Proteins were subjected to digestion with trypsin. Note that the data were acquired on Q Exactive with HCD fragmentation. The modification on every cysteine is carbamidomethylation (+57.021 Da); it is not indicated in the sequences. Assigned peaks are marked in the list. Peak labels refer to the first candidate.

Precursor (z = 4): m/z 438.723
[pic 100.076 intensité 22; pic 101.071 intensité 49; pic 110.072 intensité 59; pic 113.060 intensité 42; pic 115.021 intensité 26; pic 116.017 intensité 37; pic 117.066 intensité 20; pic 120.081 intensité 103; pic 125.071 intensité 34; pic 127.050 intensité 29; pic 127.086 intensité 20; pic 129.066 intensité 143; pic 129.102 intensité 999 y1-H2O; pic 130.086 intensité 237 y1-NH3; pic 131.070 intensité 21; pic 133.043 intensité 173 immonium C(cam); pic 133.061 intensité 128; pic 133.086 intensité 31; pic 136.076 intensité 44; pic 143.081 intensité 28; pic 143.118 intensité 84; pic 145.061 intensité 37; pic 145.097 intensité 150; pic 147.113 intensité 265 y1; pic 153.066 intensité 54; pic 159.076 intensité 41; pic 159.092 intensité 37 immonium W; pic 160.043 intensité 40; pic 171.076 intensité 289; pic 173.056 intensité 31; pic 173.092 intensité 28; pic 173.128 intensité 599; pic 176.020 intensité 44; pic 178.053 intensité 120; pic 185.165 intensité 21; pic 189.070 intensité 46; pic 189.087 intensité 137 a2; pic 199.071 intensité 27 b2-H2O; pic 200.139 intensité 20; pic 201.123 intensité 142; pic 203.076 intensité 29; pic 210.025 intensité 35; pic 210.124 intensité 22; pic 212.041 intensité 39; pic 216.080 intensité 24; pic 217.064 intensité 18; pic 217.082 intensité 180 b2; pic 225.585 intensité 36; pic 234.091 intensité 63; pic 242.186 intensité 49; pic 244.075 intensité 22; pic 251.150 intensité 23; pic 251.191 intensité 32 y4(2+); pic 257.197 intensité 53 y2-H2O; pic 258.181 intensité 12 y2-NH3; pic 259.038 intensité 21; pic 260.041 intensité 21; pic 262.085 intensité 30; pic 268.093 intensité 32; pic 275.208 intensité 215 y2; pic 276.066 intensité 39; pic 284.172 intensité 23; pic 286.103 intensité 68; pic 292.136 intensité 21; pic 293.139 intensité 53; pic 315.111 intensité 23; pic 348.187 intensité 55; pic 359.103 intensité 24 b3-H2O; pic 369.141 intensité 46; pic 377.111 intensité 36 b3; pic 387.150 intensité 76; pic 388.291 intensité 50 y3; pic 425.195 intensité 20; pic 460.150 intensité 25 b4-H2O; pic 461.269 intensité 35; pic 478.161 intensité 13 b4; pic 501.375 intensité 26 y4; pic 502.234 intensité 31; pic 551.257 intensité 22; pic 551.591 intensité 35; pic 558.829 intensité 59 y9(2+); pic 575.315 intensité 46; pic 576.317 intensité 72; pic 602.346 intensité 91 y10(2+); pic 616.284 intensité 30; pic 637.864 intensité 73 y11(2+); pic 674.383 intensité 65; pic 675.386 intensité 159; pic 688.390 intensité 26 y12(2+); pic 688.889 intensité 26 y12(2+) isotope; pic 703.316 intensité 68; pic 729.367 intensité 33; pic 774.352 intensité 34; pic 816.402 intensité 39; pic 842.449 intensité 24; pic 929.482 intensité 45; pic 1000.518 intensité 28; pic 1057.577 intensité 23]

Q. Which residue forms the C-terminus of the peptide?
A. Residue: lysine (K).

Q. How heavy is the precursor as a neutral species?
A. Multiplying (m/z − 1.00728) by 4 gives a neutral mass of 1750.863 Da.

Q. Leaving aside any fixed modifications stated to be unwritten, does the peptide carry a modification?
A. None.

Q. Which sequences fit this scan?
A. TDCTASGWRTDIIKK, probability 0.99

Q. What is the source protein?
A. GON domain-containing protein (A0A1I8G1P9), residues 524 to 538; the same sequence is also encoded elsewhere (other genes: 1).